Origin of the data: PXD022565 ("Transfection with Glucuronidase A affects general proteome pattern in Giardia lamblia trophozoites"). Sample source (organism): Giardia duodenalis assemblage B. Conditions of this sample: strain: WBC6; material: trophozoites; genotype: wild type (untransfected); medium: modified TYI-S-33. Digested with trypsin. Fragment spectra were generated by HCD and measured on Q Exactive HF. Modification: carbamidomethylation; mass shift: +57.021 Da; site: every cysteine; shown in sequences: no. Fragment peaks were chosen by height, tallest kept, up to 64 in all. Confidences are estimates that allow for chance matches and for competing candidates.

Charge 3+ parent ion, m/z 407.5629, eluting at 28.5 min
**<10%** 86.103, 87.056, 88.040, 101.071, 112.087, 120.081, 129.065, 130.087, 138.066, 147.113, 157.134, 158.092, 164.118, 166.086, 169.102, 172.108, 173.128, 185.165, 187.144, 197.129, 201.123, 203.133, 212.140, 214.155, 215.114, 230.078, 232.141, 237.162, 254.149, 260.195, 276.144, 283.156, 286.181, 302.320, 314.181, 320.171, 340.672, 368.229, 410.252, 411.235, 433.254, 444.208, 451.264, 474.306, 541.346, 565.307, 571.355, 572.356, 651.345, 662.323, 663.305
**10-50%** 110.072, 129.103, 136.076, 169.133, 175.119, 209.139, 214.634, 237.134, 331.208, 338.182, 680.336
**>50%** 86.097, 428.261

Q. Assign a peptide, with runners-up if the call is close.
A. HVTINDLPVGR
Probability correct: 0.99

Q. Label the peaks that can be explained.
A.
y4	428.261
immonium L/I	86.097
b6	680.336
b2	237.134
y4^2	214.634
a2	209.139
immonium H	110.072
y3	331.208
y1	175.119
b3	338.182
int PV-28	169.133
int PV	197.129
y2	232.141
b5	565.307
immonium D	88.040
b4	451.264
b4-18	433.254
y4-17	411.235
y4-18	410.252
b6-18	662.323
int VT	201.123
y2-17	215.114
b3-18	320.171
int ND	230.078
immonium N	87.056
b6-17	663.305
b6^2	340.672
y3-17	314.181
y5	541.346
immonium R-17	112.087
int TIND	444.208
y1-17	158.092
int PVG	254.149
int VT-28	173.128
b5^2	283.156